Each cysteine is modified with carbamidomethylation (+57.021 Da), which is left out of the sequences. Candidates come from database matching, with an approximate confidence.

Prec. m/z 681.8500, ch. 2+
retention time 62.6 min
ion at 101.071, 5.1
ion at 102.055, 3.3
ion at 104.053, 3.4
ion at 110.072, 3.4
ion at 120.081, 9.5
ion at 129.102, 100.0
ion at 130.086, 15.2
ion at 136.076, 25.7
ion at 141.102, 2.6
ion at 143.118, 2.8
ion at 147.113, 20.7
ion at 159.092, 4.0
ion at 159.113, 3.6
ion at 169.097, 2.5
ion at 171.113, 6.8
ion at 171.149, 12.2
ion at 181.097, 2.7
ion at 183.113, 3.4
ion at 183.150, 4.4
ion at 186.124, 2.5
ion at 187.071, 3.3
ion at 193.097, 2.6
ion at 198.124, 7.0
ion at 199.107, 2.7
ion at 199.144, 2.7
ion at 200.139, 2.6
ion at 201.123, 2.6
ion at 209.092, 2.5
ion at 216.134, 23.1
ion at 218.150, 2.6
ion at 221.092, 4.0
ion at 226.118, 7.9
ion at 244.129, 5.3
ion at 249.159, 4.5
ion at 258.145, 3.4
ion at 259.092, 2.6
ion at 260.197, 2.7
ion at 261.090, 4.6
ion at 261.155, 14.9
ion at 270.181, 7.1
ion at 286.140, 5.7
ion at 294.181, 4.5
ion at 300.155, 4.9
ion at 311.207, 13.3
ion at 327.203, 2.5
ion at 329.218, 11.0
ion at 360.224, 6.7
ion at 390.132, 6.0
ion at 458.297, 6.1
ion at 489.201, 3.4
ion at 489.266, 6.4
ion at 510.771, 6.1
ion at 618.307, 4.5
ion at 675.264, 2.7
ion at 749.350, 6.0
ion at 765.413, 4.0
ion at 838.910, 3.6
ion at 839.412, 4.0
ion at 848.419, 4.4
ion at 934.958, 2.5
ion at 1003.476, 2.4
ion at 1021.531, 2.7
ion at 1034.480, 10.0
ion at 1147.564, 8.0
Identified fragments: E immonium at 102.055; M immonium at 104.053; y1-H2O at 129.102; y1-NH3 at 130.086; y1 at 147.113; b2-H2O at 198.124; b2-NH3 at 199.107; b2 at 216.134; y2-NH3 at 244.129; y2 at 261.155; internal-GEV at 286.140; internal-LGE at 300.155; b3-H2O at 311.207; b3 at 329.218; y3 at 360.224; internal-MEE at 390.132; internal-EVME at 489.201; y4 at 489.266; y5 at 618.307; y6 at 749.350; y7 at 848.419; b9 at 1003.476; y9 at 1034.480; y10 at 1147.564
Rank 1: SKLGEVMEEVNK [near certain]
Monoisotopic mass: 1361.6861 Da | Error: -0.5 ppm | Bonds covered: 9 of 11 | Source protein: Shootin-1 (Shtn1, Q8K2Q9) | Species: Mus musculus | Order not fixed by the main ion series: S1-K2, G4-E5

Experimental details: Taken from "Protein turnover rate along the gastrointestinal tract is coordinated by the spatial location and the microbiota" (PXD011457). Taxonomy: Mus musculus. Recorded for this sample: fraction: SAX fraction pH 11. The enzyme used for digestion was trypsin. Spectra were acquired by HCD fragmentation.